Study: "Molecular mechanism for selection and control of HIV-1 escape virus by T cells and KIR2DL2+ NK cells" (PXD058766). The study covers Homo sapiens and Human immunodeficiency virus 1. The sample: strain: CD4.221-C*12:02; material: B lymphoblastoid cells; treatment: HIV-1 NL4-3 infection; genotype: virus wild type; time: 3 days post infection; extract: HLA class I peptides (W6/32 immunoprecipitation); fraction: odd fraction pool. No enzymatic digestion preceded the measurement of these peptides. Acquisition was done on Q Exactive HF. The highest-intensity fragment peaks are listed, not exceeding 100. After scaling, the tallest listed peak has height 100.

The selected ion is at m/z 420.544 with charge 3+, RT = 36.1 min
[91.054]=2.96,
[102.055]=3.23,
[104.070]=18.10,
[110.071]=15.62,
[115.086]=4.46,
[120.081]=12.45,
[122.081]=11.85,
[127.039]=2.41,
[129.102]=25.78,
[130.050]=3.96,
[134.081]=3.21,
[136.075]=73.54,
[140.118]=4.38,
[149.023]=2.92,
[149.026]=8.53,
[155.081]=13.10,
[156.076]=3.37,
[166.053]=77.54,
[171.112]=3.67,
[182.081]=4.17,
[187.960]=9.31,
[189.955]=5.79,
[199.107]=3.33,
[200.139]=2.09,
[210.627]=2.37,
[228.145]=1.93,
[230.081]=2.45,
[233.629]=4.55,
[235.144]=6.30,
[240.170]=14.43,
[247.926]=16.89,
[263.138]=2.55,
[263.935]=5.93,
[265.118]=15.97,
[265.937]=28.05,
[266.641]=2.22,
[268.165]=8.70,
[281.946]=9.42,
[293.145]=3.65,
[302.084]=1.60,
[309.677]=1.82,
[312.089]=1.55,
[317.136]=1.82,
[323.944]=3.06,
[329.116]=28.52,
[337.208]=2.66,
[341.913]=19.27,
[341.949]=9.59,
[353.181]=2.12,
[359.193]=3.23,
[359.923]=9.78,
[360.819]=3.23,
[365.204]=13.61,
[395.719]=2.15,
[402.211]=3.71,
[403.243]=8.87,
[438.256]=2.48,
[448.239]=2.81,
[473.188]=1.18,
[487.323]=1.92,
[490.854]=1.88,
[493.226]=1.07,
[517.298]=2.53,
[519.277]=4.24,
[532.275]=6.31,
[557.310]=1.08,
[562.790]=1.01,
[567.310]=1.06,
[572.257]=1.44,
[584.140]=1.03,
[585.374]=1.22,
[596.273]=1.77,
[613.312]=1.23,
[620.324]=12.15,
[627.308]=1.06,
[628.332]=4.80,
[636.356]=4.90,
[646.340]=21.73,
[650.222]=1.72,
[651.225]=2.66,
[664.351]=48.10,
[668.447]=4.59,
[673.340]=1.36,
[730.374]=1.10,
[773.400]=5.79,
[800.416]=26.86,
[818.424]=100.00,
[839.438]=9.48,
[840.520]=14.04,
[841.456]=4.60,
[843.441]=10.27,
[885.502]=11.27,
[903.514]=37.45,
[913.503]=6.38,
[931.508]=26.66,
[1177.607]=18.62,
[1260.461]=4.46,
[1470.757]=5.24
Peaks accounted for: y(1) at 166.05; y(2) at 329.12; y(5) at 596.27; b(2) at 228.15; b(3) at 365.20; b(4)++ at 233.63; b(6) at 664.35; b(8) at 818.42; b(9) at 931.51; y(1)-CH4SO at 102.06; y(2)-CH4SO at 265.12; y(5)-CH4SO at 532.28; y(7)-CH4SO at 730.37; b(4)-H2O at 448.24; b(6)-H2O at 646.34; b(8)-H2O at 800.42; b(9)-H2O at 913.50; a(3) at 337.21; a(6) at 636.36; a(9) at 903.51; internal PG at 155.08; internal GI at 171.11; internal TP at 199.11; internal PGI at 268.17; internal PTPG at 353.18; immonium H at 110.07; immonium Y at 136.08
Peptide call: RAHTPTPGIYM(ox)
Match confidence: 0.99
Not ruled out: none found
Bonds covered: 7 of 10
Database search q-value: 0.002
Protein: Transformer-2 protein homolog alpha (TRA2A, Q13595)
Position in protein: 199-209
Neutral mass: 1258.610 Da
Residues the ladder does not order: R1-A2, P5-T6, P7-G8